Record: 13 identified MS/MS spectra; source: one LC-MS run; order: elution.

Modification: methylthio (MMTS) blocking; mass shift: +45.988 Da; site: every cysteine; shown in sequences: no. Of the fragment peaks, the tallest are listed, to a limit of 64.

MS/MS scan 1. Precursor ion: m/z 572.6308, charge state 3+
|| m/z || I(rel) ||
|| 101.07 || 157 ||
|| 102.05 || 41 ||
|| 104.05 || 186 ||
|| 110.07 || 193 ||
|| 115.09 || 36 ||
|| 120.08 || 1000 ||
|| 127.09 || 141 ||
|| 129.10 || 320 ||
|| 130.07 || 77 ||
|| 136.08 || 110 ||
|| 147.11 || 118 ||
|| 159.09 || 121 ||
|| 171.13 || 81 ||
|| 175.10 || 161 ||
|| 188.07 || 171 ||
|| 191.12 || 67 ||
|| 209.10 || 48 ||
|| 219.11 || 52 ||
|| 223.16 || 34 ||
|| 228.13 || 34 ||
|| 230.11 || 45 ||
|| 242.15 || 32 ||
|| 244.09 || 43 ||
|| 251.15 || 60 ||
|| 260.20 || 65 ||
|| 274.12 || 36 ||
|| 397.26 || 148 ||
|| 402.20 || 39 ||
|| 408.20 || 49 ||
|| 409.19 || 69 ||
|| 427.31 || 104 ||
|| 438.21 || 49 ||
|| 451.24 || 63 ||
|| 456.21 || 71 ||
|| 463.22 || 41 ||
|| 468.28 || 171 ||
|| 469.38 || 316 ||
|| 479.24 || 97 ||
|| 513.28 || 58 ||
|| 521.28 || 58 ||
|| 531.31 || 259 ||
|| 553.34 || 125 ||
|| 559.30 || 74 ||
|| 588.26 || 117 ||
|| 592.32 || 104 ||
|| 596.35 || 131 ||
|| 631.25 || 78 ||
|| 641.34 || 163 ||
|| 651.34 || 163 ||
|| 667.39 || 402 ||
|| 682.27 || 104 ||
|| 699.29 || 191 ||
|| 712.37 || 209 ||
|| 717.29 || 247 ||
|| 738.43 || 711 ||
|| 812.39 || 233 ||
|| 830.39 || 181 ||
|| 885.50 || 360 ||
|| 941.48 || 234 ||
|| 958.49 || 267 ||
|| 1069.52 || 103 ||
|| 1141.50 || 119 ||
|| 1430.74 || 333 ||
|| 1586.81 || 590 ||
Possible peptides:
  ESKEDQLFAAQAHLK selected as M+1	secure, 99%
Share of listed intensity explained: 42%
Precursor neutral mass: 1714.871 Da (M+1 peak)
Labelled peaks: 147.11: y1, 260.20: y2, 397.26: y3, 596.35: y5, 667.39: y6, 738.43: y7, 885.50: y8, 830.39: b7, 456.21: b4-H2O, 699.29: b6-H2O, 812.39: b7-H2O, 191.12: internal-FA-CO, 209.10: internal-AH, 219.11: internal-FA, 223.16: internal-HL-CO, 242.15: internal-QL, 244.09: internal-DQ, 251.15: internal-HL, 408.20: internal-AQAH, 101.07: imm. Q, 110.07: imm. H, 120.08: imm. F

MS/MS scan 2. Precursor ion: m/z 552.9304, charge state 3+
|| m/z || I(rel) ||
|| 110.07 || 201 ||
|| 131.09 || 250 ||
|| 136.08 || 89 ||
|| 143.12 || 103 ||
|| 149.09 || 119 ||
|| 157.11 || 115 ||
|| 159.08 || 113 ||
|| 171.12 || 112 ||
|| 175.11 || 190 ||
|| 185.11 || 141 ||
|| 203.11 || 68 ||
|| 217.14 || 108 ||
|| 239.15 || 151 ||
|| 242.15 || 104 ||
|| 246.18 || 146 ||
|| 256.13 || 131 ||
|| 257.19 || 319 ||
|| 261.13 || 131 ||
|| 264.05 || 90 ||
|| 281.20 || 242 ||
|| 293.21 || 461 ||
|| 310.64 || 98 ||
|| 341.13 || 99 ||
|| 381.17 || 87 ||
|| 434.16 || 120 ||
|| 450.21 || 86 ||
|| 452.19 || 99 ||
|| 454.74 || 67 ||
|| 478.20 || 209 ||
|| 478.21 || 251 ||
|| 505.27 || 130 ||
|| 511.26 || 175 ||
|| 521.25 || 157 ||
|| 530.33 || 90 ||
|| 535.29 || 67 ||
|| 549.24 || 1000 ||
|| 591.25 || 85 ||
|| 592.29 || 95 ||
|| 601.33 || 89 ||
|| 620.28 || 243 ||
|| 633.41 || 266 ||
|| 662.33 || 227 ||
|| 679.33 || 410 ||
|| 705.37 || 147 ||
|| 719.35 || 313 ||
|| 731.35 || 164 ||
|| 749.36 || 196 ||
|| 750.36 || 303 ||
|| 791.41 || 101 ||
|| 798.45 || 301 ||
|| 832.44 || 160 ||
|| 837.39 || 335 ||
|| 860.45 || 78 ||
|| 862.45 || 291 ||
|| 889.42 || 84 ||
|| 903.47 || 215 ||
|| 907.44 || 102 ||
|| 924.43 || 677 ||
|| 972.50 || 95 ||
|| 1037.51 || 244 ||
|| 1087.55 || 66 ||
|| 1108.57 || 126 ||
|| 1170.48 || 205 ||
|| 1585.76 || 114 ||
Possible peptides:
  APENHALSSACNVAVK	secure, 99%
Share of listed intensity explained: 41%
Precursor neutral mass: 1655.769 Da
Labelled peaks: 246.18: y2, 530.33: y5, 679.33: y6, 750.36: y7, 837.39: y8, 924.43: y9, 1037.51: y10, 1108.57: y11, 1585.76: y15, 549.24: b5, 620.28: b6, 310.64: b6²⁺, 907.44: b9, 889.42: b9-H2O, 592.29: a6, 452.19: internal-ENHA, 478.20: internal-PENH, 662.33: internal-PENHAL, 110.07: imm. H

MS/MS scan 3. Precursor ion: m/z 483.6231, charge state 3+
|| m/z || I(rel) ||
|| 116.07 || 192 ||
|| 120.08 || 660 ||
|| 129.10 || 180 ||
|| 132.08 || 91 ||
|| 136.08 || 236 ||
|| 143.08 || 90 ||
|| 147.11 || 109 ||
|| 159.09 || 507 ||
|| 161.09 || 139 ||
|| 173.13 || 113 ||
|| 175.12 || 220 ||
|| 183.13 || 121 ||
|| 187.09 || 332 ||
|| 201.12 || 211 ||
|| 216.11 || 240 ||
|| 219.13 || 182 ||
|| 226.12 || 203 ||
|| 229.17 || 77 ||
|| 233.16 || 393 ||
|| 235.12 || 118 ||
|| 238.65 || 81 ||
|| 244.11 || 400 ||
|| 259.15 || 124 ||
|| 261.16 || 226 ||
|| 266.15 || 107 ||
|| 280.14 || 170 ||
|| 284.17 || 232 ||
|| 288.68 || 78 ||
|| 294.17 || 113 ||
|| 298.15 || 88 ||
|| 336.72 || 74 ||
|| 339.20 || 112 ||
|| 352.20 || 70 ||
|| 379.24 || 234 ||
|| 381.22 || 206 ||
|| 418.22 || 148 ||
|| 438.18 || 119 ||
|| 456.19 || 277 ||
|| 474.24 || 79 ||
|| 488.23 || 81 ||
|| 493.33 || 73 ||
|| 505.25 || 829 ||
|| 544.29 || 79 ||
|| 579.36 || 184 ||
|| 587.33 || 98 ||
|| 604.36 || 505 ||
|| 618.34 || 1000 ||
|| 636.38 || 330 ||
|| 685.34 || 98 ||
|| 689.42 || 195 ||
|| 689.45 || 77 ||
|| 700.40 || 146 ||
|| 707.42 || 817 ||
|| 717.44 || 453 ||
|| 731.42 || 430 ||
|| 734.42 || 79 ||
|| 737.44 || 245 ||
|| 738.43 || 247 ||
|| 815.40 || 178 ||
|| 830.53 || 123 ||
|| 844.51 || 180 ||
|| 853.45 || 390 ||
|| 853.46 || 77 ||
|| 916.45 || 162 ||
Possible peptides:
  KIHPQIIISGWR selected as M+1	secure, 99%
Share of listed intensity explained: 36%
Precursor neutral mass: 1447.847 Da (M+1 peak)
Labelled peaks: 175.12: y1, 418.22: y3, 505.25: y4, 618.34: y5, 731.42: y6, 844.51: y7, 379.24: b3, 238.65: b4²⁺, 604.36: b5, 717.44: b6, 830.53: b7, 488.23: y4-NH3, 587.33: b5-NH3, 294.17: b5-NH3²⁺, 689.45: a6, 339.20: internal-PQI, 159.09: imm. W

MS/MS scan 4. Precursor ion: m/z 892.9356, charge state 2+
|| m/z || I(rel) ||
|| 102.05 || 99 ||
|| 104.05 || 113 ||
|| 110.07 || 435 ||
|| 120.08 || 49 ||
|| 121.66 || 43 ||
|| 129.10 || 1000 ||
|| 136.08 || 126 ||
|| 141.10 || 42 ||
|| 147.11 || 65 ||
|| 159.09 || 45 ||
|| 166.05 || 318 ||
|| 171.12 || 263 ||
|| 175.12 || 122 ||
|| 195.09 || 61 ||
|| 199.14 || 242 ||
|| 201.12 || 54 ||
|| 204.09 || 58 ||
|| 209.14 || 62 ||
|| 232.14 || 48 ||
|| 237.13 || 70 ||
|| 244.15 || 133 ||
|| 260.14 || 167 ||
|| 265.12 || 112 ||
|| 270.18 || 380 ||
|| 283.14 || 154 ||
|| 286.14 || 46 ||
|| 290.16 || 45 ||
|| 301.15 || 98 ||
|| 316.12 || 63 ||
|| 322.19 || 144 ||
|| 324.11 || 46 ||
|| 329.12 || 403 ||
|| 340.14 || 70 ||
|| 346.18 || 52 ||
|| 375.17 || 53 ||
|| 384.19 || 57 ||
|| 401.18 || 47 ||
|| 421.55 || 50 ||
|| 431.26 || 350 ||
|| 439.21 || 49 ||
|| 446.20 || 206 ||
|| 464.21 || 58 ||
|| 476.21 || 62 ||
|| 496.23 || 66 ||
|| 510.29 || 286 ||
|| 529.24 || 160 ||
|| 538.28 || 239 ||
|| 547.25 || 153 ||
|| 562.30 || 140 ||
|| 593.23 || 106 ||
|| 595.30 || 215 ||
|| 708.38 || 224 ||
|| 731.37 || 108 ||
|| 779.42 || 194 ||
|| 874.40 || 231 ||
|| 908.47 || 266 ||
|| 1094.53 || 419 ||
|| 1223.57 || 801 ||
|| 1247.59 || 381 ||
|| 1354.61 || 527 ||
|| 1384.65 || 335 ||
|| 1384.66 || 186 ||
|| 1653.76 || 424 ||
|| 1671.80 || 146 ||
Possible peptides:
  VVAMHGLAEADEMKGNI	secure, 99%
Share of listed intensity explained: 57%
Precursor neutral mass: 1783.857 Da
Labelled peaks: 431.26: y4, 562.30: y5, 439.21: y8²⁺, 1247.59: y12, 1384.65: y13, 199.14: b2, 270.18: b3, 538.28: b5, 595.30: b6, 708.38: b7, 779.42: b8, 908.47: b9, 1094.53: b11, 1223.57: b12, 1354.61: b13, 1653.76: b16, 286.14: y3-NH3, 510.29: a5, 195.09: internal-HG, 260.14: internal-MK, 316.12: internal-EAD, 340.14: internal-AMH, 446.20: internal-EMKG, 102.05: imm. E, 104.05: imm. M, 110.07: imm. H

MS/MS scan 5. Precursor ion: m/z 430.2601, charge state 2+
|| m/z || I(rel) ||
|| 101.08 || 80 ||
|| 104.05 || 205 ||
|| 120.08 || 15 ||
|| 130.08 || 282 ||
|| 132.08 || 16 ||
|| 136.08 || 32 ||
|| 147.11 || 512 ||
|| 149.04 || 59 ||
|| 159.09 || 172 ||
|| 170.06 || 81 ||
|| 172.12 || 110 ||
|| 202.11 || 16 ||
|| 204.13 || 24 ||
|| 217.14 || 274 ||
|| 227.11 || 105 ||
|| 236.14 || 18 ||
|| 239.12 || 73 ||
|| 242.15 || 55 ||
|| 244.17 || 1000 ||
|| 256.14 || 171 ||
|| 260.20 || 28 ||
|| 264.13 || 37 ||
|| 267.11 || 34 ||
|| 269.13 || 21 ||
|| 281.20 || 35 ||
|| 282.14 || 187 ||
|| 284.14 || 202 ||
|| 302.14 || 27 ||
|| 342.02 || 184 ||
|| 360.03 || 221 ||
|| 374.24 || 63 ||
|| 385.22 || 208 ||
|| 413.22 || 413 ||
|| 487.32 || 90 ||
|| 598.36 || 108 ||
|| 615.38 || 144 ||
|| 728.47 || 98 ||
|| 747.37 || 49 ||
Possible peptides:
  EIQNIIK selected as M+2	probable, 95%
Share of listed intensity explained: 36%
Precursor neutral mass: 858.506 Da (M+2 peak)
Labelled peaks: 147.11: y1, 260.20: y2, 487.32: y4, 244.17: y4²⁺, 615.38: y5, 728.47: y6, 598.36: y5-NH3

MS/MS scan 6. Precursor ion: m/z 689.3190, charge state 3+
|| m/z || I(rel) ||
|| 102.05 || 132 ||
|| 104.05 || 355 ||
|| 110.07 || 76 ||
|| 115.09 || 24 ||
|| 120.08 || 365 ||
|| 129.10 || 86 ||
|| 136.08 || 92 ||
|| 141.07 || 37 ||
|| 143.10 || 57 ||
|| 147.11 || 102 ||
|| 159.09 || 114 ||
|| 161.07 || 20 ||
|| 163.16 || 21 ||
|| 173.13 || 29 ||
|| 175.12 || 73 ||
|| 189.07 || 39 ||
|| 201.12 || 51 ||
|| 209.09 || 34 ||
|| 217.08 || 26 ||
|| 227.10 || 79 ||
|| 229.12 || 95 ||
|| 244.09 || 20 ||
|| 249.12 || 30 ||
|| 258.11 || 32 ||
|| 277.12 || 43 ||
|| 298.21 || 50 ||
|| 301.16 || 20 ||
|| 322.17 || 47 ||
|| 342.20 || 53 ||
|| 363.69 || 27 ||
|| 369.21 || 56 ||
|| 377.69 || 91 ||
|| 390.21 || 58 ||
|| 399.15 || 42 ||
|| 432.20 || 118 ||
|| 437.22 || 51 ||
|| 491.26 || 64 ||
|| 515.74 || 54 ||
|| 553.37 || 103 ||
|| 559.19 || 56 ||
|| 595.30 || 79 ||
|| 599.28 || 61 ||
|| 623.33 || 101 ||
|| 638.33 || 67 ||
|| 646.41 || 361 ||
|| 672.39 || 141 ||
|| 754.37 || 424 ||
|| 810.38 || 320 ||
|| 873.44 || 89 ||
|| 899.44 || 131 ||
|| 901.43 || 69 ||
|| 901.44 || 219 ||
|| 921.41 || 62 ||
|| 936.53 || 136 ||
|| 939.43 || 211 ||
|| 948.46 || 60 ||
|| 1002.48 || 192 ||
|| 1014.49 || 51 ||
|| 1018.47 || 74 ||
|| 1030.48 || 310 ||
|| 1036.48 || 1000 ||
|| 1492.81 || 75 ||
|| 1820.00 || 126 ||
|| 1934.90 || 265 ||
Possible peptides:
  MGSRPPQFEPEGDFTGWK	secure, 99%
Share of listed intensity explained: 67%
Precursor neutral mass: 2064.935 Da
Labelled peaks: 147.11: y1, 390.21: y3, 491.26: y4, 638.33: y5, 810.38: y7, 939.43: y8, 1036.48: y9, 1934.90: y17, 189.07: b2, 432.20: b4, 754.37: b7, 377.69: b7²⁺, 901.44: b8, 1030.48: b9, 515.74: b9²⁺, 129.10: y1-H2O, 921.41: y8-H2O, 1018.47: y9-H2O, 161.07: a2, 873.44: a8, 1002.48: a9, 209.09: internal-EP-H2O, 227.10: internal-EP, 249.12: internal-FT, 277.12: internal-FE, 301.16: internal-GSR, 399.15: internal-PEGD, 599.28: internal-PPQFE, 102.05: imm. E, 104.05: imm. M, 120.08: imm. F

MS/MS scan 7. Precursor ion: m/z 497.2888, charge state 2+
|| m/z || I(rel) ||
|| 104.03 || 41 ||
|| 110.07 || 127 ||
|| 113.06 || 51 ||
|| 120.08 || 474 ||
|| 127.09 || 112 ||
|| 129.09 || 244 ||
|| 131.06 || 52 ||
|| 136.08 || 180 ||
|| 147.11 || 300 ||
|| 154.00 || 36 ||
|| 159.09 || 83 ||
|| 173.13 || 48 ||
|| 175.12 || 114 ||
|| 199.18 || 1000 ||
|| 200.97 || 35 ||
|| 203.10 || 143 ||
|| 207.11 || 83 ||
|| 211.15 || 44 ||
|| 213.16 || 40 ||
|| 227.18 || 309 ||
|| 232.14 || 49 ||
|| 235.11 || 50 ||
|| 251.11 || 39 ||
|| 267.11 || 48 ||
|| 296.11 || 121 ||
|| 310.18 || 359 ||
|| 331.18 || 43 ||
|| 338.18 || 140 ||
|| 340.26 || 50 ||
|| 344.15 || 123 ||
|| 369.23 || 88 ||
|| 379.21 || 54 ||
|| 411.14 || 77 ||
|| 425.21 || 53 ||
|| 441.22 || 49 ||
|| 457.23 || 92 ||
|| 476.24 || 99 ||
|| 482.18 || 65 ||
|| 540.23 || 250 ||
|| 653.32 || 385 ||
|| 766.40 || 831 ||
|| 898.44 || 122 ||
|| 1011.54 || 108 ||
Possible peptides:
  LIILDDYK selected as M+1	secure, 99%
Share of listed intensity explained: 53%
Precursor neutral mass: 992.563 Da (M+1 peak)
Labelled peaks: 310.18: y2, 425.21: y3, 540.23: y4, 653.32: y5, 766.40: y6, 227.18: b2, 340.26: b3, 199.18: a2, 344.15: internal-LDD, 457.23: internal-ILDD, 136.08: imm. Y

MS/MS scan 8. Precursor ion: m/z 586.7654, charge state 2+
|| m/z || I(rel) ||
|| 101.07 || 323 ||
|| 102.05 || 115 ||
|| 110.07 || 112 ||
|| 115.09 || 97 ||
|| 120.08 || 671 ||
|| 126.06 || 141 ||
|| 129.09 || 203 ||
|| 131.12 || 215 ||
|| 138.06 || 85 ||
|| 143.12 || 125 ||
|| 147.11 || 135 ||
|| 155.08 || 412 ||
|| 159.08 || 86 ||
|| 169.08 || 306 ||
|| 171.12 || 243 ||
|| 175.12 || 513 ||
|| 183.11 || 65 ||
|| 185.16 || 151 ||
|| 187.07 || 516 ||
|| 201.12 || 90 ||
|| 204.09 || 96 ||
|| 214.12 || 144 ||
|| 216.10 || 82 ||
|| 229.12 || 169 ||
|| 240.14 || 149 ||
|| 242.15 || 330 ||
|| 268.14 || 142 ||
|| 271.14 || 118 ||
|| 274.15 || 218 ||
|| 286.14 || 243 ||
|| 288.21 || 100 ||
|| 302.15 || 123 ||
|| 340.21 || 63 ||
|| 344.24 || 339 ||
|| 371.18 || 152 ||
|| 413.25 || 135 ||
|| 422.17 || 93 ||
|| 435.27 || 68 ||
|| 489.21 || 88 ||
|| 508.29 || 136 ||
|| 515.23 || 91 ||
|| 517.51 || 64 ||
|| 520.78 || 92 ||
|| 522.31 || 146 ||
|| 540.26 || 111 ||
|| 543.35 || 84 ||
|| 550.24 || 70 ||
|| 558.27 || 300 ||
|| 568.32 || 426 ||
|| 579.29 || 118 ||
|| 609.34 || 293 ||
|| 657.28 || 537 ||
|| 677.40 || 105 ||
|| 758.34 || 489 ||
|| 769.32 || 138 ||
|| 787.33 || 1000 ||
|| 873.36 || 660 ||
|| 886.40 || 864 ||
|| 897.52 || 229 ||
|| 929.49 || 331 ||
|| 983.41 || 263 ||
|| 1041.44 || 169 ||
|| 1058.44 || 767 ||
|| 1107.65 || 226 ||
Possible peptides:
  LGQDCSSFLR selected as M+1	secure, 99%
Share of listed intensity explained: 29%
Precursor neutral mass: 1171.516 Da (M+1 peak)
Labelled peaks: 175.12: y1, 288.21: y2, 435.27: y3, 522.31: y4, 609.34: y5, 758.34: y6, 873.36: y7, 1058.44: y9, 983.41: y8-H2O, 143.12: a2, 101.07: imm. Q, 120.08: imm. F

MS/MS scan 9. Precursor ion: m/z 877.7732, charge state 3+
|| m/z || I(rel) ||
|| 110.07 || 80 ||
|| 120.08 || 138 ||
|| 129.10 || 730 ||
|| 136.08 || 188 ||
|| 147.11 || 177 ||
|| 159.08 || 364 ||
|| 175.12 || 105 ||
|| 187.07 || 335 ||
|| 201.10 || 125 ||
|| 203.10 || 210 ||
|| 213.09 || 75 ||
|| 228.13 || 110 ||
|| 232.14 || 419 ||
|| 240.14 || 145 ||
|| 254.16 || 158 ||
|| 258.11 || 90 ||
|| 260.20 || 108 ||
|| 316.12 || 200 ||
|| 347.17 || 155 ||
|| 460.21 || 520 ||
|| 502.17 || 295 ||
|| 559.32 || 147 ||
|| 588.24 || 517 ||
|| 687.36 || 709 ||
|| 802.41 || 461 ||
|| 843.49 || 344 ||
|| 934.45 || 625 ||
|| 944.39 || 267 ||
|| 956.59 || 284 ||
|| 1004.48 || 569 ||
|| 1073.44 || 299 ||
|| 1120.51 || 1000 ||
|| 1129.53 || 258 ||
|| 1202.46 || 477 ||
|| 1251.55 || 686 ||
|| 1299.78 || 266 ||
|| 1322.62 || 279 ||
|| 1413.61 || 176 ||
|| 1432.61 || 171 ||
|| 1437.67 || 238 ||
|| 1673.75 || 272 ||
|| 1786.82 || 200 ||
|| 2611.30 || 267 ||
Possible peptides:
  RPGPTGNCDEEKTELIQEVNLLK selected as M+2	probable, 90%
Share of listed intensity explained: 36%
Precursor neutral mass: 2630.298 Da (M+2 peak)
Labelled peaks: 147.11: y1, 260.20: y2, 843.49: y7, 956.59: y8, 1299.78: y11, 254.16: b2, 944.39: b9, 1073.44: b10, 1202.46: b11, 1673.75: b15, 1786.82: b16, 129.10: y1-H2O, 1413.61: b13-H2O, 1120.51: b20-NH3²⁺

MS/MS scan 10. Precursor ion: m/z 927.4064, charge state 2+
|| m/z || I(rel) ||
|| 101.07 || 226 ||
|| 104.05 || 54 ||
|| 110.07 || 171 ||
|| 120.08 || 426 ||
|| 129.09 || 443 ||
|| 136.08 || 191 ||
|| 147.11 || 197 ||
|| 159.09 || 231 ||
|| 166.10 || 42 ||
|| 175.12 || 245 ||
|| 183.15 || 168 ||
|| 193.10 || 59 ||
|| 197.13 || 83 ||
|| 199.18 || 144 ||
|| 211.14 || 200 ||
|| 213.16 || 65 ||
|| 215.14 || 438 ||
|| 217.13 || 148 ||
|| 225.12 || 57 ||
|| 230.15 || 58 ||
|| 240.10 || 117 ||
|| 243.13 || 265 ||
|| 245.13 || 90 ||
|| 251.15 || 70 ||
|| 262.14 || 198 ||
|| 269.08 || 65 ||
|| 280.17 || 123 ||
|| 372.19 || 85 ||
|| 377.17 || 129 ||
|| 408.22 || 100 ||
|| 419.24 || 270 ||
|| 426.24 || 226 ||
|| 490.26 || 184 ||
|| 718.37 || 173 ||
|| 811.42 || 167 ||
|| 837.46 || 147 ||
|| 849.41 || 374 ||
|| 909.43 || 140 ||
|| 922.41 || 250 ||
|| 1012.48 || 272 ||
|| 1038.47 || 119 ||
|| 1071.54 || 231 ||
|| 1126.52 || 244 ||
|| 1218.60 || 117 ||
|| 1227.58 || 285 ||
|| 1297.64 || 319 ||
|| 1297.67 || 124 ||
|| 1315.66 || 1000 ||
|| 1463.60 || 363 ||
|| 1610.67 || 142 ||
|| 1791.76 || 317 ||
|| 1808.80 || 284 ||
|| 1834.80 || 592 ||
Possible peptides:
  EIFCSTNYMEVSVER selected as M+1	probable, 90%
Share of listed intensity explained: 34%
Precursor neutral mass: 1852.798 Da (M+1 peak)
Labelled peaks: 175.12: y1, 490.26: y4, 718.37: y6, 849.41: y7, 1012.48: y8, 1126.52: y9, 1227.58: y10, 1463.60: y12, 1610.67: y13, 243.13: b2, 225.12: b2-H2O, 372.19: b3-H2O, 215.14: a2, 104.05: imm. M, 120.08: imm. F, 136.08: imm. Y

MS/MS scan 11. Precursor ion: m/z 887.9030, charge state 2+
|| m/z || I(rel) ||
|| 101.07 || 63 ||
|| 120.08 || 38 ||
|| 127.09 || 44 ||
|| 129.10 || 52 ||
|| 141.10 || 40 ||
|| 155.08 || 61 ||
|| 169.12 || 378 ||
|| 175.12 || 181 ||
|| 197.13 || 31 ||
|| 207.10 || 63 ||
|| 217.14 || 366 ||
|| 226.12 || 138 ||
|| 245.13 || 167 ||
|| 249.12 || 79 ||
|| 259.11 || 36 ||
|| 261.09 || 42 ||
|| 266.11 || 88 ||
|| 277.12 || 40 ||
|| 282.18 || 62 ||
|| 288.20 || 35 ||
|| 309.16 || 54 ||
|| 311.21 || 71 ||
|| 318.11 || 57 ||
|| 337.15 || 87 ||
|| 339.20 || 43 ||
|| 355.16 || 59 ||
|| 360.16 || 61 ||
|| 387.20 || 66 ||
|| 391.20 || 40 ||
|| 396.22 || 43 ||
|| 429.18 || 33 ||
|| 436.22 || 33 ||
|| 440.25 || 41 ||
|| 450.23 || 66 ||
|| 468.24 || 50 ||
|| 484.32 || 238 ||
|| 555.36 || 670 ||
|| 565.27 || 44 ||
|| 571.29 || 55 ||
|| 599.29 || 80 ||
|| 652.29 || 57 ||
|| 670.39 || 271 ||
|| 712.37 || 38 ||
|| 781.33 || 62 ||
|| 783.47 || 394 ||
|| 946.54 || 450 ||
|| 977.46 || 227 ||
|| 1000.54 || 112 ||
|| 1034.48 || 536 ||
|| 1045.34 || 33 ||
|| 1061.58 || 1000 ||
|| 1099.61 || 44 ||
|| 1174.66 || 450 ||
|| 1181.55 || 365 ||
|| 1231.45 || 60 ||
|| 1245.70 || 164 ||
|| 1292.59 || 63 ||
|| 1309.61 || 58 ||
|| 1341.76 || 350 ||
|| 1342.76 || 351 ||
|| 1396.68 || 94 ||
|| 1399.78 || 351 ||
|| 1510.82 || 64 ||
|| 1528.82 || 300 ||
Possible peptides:
  EFTSQFGPVECLNTR selected as M+1	secure, 99%
Share of listed intensity explained: 19%
Precursor neutral mass: 1773.791 Da (M+1 peak)
Labelled peaks: 175.12: y1, 652.29: y5, 781.33: y6, 977.46: y8, 1034.48: y9, 1181.55: y10, 1309.61: y11, 277.12: b2, 1292.59: y11-NH3, 259.11: b2-H2O, 360.16: b3-H2O, 249.12: a2, 101.07: imm. Q, 120.08: imm. F

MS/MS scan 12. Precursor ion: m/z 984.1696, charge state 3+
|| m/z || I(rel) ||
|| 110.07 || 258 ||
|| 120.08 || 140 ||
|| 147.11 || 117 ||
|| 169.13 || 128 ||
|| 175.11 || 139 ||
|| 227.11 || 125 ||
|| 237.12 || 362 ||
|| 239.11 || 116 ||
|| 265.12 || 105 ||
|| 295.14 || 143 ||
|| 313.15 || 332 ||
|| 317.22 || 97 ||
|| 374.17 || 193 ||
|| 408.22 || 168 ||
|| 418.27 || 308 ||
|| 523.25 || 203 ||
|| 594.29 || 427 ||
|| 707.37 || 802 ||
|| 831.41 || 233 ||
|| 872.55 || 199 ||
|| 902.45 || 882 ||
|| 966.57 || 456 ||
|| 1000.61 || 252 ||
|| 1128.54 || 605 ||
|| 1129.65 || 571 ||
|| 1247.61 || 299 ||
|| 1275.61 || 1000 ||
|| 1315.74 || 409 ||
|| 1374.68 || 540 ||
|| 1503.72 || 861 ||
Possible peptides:
  HTAAIHAEAPEFVEMSVEQEILVTGIK selected as M+1	secure, 99%
Share of listed intensity explained: 66%
Precursor neutral mass: 2949.487 Da (M+1 peak)
Labelled peaks: 147.11: y1, 317.22: y3, 418.27: y4, 872.55: y8, 1000.61: y9, 1129.65: y10, 1315.74: y12, 239.11: b2, 831.41: b8, 902.45: b9, 1128.54: b11, 1275.61: b12, 1374.68: b13, 1503.72: b14, 1247.61: a12, 374.17: internal-PEF, 110.07: imm. H

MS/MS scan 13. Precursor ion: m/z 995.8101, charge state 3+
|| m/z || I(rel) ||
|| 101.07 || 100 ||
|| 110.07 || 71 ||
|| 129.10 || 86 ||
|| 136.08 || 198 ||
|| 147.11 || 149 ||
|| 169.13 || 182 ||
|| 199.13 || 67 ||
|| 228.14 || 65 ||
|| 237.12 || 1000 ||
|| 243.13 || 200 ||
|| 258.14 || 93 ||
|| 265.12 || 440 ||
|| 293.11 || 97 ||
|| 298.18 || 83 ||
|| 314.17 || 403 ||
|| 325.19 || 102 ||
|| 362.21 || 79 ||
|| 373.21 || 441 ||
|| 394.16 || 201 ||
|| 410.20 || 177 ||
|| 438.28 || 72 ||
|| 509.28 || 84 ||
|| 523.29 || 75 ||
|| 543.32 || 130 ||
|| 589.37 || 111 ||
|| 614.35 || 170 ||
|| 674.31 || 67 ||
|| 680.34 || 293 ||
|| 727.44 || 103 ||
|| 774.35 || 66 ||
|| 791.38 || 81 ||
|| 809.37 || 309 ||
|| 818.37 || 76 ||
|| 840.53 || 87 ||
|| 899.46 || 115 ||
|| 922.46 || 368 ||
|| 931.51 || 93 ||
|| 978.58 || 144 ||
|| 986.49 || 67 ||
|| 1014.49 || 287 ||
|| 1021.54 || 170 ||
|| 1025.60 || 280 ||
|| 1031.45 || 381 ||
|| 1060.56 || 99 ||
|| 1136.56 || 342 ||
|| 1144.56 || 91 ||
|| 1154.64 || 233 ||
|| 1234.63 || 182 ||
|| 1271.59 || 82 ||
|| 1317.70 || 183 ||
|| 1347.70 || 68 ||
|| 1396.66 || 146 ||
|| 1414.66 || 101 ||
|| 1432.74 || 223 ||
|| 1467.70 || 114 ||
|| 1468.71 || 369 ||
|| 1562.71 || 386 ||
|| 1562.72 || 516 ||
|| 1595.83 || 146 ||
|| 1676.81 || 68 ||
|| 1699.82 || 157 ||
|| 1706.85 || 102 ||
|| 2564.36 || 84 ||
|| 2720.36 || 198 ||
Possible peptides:
  TYPVTIGFHCLPTDSAVDVLEGNFSQK selected as M+1	probable, 90%
Share of listed intensity explained: 34%
Precursor neutral mass: 2984.408 Da (M+1 peak)
Labelled peaks: 362.21: y3, 509.28: y4, 680.34: y6, 809.37: y7, 922.46: y8, 1021.54: y9, 1136.56: y10, 1706.85: y16, 2720.36: y25, 265.12: b2, 129.10: y1-H2O, 791.38: y7-H2O, 237.12: a2, 298.18: internal-PVT, 101.07: imm. Q, 110.07: imm. H, 136.08: imm. Y

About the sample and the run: The sample material stems from Acipenser baerii. Proteins were subjected to digestion with trypsin. The experiment used Orbitrap Exploris 480 as its mass spectrometer.